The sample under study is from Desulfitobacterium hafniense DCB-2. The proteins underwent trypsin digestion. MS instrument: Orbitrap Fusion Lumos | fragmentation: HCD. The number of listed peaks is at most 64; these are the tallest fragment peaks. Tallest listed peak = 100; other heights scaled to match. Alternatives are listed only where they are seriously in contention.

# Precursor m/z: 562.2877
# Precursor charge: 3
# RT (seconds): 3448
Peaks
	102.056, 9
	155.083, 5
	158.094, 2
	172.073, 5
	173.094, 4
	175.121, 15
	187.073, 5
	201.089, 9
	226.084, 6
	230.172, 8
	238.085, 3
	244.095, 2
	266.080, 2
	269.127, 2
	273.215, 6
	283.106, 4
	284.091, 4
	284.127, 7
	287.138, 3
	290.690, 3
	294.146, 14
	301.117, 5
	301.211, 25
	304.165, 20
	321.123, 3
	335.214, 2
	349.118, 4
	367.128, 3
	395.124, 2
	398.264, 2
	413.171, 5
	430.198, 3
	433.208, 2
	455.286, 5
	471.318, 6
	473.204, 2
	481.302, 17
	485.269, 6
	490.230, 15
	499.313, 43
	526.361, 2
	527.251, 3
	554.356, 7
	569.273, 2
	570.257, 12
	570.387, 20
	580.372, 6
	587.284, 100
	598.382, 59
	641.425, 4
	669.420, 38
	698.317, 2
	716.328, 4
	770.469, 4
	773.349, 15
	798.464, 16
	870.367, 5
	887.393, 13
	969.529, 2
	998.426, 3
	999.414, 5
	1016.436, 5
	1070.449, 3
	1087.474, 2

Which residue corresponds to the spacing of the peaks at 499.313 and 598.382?
gap=99.069; residue=valine (V); residue mass=99.068

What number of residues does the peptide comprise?
Residue count: 14.

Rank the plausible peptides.
(tmt)-APTVAENGEPGEER - confident, 99%

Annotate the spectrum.
102.06 imm(E); 155.08 internal PG; 158.09 y1-NH3; 172.07 internal NG; 173.09 internal AE-CO; 175.12 y1; 187.07 internal GE; 201.09 internal AE; 226.08 internal EN-H2O; 230.17 tag ion; 244.10 internal EN; 273.22 a1; 283.11 internal ENG-H2O; 284.13 internal GEP; 287.14 y2-NH3; 294.15 y5^2+; 301.12 internal ENG; 301.21 b1; 304.17 y2; 398.26 b2; 413.17 internal EPGE; 433.21 y3; 471.32 a3; 473.20 y4-NH3; 481.30 b3-H2O; 490.23 y4; 499.31 b3; 569.27 y5-H2O; 570.26 y5-NH3; 570.39 a4; 580.37 b4-H2O; 587.28 y5; 598.38 b4; 641.43 a5; 669.42 b5; 698.32 y6-H2O; 716.33 y6; 770.47 a6; 773.35 y7; 798.46 b6; 870.37 y8-NH3; 887.39 y8; 969.53 b8; 998.43 y9-H2O; 999.41 y9-NH3; 1016.44 y9; 1070.45 y10-NH3; 1087.47 y10

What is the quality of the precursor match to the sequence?
The calculated value is m/z 562.2828, and the resulting error is +8.6 ppm.

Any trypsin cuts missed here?
No site was missed.

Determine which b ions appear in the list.
b1, b2, b3, b4, b5, b6 and b8.